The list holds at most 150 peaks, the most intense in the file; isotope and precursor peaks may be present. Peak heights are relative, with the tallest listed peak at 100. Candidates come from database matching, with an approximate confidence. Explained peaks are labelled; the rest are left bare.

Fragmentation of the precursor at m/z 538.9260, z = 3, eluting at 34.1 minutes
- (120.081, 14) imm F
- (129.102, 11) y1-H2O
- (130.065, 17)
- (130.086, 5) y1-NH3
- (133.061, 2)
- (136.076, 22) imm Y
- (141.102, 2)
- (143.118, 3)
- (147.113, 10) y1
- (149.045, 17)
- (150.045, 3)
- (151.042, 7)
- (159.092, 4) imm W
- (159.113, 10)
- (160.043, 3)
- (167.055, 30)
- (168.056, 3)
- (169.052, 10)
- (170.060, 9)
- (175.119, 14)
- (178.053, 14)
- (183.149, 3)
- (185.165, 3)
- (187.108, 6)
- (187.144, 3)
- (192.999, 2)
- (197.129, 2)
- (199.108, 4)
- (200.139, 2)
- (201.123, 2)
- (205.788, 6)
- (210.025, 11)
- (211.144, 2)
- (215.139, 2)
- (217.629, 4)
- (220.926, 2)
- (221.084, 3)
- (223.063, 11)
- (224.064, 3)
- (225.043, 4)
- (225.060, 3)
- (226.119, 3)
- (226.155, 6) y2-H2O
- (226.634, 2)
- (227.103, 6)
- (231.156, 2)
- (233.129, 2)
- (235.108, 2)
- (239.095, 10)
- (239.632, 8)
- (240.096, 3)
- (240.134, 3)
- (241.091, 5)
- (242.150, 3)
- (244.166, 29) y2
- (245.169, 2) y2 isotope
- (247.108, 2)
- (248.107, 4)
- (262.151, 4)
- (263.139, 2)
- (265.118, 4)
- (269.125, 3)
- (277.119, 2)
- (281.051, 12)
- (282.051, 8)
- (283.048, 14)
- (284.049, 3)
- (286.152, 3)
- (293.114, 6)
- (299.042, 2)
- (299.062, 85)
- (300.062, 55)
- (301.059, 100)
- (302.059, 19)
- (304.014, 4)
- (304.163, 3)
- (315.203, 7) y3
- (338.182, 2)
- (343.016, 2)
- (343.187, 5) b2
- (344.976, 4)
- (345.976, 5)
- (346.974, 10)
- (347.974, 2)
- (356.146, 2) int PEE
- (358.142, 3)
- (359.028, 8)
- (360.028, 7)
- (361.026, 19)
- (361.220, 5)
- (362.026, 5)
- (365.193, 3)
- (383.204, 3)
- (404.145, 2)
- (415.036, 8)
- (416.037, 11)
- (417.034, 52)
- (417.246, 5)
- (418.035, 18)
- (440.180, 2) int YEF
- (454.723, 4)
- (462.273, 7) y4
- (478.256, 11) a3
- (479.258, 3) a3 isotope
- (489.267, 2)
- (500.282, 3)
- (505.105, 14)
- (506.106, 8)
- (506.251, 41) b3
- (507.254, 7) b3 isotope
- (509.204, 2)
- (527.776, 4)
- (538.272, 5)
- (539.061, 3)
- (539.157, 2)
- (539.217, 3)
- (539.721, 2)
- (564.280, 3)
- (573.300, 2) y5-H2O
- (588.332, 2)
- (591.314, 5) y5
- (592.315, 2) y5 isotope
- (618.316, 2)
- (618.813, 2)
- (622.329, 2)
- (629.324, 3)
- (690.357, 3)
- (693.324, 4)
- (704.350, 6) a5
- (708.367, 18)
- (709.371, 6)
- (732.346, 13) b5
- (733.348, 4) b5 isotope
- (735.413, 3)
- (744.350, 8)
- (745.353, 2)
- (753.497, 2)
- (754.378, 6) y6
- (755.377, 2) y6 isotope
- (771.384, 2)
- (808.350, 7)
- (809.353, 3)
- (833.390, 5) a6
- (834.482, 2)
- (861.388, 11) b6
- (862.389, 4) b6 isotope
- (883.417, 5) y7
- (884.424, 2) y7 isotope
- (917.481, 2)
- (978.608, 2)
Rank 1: RWYPEEYEFAPK
ID confidence: confident, 99%
PTMs: none
Elemental formula: C78H103N17O21
Error: +2.9 ppm
Intensity explained: 22%
From protein: Oligoribonuclease, mitochondrial (REXO2, Q9Y3B8)
Position in protein: 178-189
Species: Homo sapiens

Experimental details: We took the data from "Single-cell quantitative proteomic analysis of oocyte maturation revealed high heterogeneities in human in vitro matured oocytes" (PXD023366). Species sampled: Homo sapiens. Conditions of this sample: material: oocyte (single cell); time: germinal vesicle stage; treatment: none (immature). Proteins were proteolysed with trypsin. Recorded with HCD fragmentation (instrument: Q Exactive HF).